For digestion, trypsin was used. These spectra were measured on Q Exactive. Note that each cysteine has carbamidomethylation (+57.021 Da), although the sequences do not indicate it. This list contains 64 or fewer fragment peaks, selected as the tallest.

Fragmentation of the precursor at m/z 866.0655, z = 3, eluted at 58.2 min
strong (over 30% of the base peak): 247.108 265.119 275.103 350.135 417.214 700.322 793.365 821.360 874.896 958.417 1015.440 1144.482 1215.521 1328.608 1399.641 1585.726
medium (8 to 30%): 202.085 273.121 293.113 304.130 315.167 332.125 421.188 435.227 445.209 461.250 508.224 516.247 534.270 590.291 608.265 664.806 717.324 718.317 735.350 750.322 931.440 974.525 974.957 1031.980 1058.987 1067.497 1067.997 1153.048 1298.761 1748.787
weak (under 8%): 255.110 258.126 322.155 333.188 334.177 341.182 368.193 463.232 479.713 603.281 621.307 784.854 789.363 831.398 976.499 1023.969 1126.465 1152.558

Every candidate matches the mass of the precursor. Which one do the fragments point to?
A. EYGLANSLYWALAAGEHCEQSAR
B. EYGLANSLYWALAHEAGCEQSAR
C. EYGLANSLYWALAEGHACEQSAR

C (EYGLANSLYWALAEGHACEQSAR). Tally of matched b and y ions: 22 for A, 22 for B and 27 for C.

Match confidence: 99%
Explained peaks:
internal-NS: 202.085
internal-ANS-H2O: 255.110
internal-WA: 258.126
a2: 265.119
internal-ANS: 273.121
b2-H2O: 275.103
b2: 293.113
internal-NSL: 315.167
b3-H2O: 332.125
y3: 333.188
internal-YGL: 334.177
b3: 350.135
internal-YWA: 421.188
b4-H2O: 445.209
y4: 461.250
internal-LYW: 463.232
y8^2: 479.713
y9^2: 508.224
b5-H2O: 516.247
internal-LYWA: 534.270
y5: 590.291
y11^2: 608.265
y12^2: 664.806
y13^2: 700.322
b7-H2O: 717.324
y6: 750.322
y14-NH3^2: 784.854
y14^2: 793.365
y7: 821.360
b8-NH3: 831.398
y15^2: 874.896
y16^2: 931.440
y8: 958.417
y17^2: 974.957
y9: 1015.440
y18^2: 1031.980
y19-NH3^2: 1058.987
y19^2: 1067.497
y19^2 iso1: 1067.997
y10-H2O: 1126.465
y10: 1144.482
y21^2: 1152.558
y11: 1215.521
y12: 1328.608
y13: 1399.641
y14: 1585.726
y15: 1748.787